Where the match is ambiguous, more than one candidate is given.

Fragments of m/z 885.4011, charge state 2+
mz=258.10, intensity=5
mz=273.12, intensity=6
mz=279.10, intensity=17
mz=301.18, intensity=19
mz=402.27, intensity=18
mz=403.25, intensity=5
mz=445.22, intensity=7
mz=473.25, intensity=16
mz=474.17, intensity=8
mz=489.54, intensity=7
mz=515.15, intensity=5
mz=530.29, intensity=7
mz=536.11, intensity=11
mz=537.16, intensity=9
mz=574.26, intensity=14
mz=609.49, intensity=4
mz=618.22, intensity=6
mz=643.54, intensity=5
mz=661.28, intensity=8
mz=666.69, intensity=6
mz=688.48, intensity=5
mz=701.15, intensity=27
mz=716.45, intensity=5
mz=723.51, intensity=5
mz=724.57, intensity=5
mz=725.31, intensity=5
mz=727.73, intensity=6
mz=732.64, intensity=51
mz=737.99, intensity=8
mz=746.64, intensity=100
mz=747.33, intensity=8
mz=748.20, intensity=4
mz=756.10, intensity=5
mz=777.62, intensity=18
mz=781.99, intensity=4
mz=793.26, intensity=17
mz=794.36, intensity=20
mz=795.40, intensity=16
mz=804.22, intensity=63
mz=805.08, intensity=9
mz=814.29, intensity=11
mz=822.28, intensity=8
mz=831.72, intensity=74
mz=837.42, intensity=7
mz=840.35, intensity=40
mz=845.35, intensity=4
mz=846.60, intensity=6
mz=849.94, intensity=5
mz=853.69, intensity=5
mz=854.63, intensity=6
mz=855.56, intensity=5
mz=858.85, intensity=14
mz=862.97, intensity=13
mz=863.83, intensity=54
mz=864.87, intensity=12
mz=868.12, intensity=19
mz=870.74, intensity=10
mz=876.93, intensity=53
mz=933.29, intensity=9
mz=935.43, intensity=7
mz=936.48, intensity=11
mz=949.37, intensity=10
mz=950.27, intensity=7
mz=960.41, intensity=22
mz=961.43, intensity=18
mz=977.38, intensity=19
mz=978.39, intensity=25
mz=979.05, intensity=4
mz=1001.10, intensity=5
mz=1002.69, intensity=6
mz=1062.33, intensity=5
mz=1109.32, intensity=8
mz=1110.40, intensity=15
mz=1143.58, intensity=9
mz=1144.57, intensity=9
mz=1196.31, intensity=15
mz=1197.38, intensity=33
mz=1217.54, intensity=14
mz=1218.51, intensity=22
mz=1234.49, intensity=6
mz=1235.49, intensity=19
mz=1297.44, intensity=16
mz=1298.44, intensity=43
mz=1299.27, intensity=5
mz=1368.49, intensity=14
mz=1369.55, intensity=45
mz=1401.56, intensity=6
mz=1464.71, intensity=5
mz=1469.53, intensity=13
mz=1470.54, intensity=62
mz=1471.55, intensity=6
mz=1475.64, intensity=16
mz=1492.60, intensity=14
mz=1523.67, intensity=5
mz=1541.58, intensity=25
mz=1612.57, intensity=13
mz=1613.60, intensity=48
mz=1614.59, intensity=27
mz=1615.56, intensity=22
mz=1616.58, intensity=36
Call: (tmt)-ATATSC(cam)RPC(cam)PC(cam)PY (almost certain, 99%)
Modified residues: a TMT 6/10/11-plex tag on the N-terminus, carbamidomethylation on C6, carbamidomethylation on C9 and carbamidomethylation on C11
Chemical formula: C70[13C]4H117N20[15N]O23S3
Monoisotopic mass: 1768.7898 Da
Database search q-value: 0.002
Protein: Basement membrane-specific heparan sulfate proteoglycan core protein (HSPG2, P98160)
Protein positions: 806-818
Taxon: Homo sapiens
Cleavage: one end was not made by the enzyme
Order not shown by the fragments: P8-C9, P10-C11, P12-Y13
Matched peaks: 279.10: y2, 536.11: y4, 793.26: y6, 949.37: y7, 1109.32: y8, 1196.31: y9, 1297.44: y10, 1368.49: y11, 1469.53: y12, 301.18: b1, 402.27: b2, 473.25: b3, 574.26: b4, 661.28: b5, 977.38: b7, 1234.49: b9, 746.64: b11++, 643.54: b5-H2O, 960.41: b7-NH3, 1217.54: b9-NH3, 273.12: a1, 445.22: a3, 403.25: b2 M+1, 950.27: y7 M+1

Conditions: Sample from Homo sapiens. The proteins had been digested by trypsin. Instrument: Orbitrap Fusion (fragmentation by CID). Fragment tolerance: 0.5 m/z.